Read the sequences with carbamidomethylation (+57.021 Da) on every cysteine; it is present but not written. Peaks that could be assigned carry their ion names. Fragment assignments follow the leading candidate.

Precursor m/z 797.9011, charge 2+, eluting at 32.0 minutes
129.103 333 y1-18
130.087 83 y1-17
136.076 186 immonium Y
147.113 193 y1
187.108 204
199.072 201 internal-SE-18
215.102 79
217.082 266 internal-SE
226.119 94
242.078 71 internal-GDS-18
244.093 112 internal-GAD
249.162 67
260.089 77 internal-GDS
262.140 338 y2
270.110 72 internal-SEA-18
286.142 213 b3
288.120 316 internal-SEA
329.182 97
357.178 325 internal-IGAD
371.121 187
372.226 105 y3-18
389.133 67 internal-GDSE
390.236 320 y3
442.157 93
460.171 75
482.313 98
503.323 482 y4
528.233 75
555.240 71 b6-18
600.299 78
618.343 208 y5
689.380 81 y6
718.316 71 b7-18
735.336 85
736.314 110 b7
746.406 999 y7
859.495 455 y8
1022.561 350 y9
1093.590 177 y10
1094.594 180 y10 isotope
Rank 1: IGDSEAYIGADIKDK
Probability: 0.99
Modified residues: none; Precursor error: -0.6 ppm; Share of listed intensity explained: 84%; Organism: Homo sapiens; Neutral mass: 1593.788 Da; Order not shown by the fragments: I1-D3, S4-E5

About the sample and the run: In terms of species, the sample is from Homo sapiens. Ion dissociation was performed by HCD.